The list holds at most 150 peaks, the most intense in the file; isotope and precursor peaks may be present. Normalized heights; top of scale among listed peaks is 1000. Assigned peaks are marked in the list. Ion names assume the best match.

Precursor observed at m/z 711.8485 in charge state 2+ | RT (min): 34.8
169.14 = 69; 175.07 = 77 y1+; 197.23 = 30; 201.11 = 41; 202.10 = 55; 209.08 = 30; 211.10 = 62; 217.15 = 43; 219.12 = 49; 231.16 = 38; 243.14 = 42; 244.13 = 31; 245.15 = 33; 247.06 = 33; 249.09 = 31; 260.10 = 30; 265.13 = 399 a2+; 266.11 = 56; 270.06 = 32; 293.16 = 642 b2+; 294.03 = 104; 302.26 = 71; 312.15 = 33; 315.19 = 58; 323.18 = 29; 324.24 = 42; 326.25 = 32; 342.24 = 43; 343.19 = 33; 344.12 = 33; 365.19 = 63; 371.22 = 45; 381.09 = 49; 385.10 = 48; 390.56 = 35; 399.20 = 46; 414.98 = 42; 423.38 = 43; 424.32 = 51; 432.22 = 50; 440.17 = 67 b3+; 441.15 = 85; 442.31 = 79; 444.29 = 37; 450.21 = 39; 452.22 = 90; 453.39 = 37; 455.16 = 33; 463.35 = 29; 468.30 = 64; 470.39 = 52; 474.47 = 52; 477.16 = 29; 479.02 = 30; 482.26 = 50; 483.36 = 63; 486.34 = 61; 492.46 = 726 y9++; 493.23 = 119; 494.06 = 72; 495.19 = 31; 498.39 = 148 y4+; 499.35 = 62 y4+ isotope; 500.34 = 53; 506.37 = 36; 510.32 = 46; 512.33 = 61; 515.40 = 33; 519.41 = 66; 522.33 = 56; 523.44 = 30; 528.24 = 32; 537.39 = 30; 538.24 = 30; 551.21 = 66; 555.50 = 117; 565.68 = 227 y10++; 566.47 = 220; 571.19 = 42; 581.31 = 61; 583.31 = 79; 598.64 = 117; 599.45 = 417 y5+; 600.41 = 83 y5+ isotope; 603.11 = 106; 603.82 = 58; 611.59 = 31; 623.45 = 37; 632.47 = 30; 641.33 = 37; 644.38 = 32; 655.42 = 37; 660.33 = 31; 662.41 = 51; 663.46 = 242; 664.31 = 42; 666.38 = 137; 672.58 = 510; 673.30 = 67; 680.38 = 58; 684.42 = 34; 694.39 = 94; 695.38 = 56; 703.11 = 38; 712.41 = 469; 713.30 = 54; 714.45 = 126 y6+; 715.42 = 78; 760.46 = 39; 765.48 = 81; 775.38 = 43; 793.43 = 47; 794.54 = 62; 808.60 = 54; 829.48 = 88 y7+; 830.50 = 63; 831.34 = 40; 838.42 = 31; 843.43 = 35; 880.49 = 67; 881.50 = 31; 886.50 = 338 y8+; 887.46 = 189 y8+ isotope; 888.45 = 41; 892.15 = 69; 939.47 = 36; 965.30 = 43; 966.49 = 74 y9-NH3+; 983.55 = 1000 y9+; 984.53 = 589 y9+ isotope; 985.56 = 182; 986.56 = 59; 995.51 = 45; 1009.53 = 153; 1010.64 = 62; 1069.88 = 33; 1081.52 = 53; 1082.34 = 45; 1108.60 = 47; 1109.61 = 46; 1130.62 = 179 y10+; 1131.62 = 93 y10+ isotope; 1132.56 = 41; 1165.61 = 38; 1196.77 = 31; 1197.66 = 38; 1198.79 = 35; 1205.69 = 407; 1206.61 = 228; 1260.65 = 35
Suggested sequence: YEFPGDDTPIIR
Assignment confidence: very high, 99%
Modified residues: none
Molecular formula: C65H95N15O21
Theoretical neutral mass: 1421.6827 Da
Mass error: -0.2 ppm
Backbone bonds with an ion: 8 of 11
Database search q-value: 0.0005

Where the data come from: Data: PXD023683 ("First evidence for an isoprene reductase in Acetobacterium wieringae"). Peptides were generated by digestion with trypsin. Spectra were recorded on Orbitrap Fusion Lumos using HCD fragmentation. Fragments were measured at unit resolution, so match them within 0.5 m/z.